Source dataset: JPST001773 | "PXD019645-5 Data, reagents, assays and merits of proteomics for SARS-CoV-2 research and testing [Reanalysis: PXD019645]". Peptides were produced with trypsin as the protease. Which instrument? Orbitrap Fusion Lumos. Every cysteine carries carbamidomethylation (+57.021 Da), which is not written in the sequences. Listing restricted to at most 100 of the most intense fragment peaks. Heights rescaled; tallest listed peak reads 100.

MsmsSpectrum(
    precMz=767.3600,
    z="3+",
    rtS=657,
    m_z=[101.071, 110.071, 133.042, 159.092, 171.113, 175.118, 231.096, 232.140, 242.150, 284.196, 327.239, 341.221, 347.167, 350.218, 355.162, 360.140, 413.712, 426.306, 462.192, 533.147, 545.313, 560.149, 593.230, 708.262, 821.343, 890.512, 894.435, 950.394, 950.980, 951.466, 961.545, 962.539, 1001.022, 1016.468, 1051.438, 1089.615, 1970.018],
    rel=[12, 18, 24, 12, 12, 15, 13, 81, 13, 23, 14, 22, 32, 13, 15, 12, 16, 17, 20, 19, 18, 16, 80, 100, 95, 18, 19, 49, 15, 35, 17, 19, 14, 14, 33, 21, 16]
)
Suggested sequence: LGLAVIHGEAQCTELDMDDGR - very high, 99%
Molecular formula: C94H154N28O35S2
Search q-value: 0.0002
Neutral mass: 2299.058 Da
Fragment ions: y_1 (175.118) | y_2 (232.140) | y_3 (347.167) | y_4 (462.192) | y_5 (593.230) | y_6 (708.262) | y_7 (821.343) | y_8 (950.394) | y_9 (1051.438) | b_2 (171.113) | b_3 (284.196) | b_9 (890.512) | b_10 (961.545) | b_11 (1089.615) | b_11(2+) (545.313) | internal-TE (231.096) | internal-GLA (242.150) | internal-GLAV (341.221) | internal-VIH (350.218) | Q immonium (101.071) | H immonium (110.071) | C(cam) immonium (133.042)